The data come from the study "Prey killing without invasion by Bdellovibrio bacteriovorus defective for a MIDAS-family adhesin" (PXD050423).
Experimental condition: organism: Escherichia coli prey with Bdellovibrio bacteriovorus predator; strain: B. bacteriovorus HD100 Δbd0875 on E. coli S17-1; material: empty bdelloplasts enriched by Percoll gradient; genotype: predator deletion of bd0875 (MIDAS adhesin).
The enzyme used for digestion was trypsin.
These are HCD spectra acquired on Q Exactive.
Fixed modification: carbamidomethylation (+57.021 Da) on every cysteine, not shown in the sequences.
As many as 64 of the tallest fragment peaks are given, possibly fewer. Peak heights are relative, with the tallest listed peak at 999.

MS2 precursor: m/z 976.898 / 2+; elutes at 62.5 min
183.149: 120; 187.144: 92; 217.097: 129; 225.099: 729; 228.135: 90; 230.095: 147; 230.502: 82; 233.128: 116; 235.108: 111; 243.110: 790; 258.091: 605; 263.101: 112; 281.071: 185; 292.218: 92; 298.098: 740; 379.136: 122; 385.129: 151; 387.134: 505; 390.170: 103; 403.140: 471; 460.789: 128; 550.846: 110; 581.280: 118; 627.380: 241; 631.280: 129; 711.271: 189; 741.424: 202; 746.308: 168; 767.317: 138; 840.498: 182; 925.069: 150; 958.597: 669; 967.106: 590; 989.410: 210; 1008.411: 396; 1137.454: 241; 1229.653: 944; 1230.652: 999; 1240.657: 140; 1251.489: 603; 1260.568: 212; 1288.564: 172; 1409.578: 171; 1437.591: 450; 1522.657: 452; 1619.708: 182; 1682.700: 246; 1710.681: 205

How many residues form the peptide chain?
A total of 15 residues.

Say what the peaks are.
y2-H2O 225.099, a2 235.108, y2 243.110, b2 263.101, y3-H2O 385.129, y3 403.140, b12-NH3^2 767.317, b8 1008.411, b9 1137.454, b10 1251.489, a11 1409.578, b11 1437.591, a13 1682.700, b13 1710.681

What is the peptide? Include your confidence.
- FDFPDRDDENWLCHS (prob. 0.99)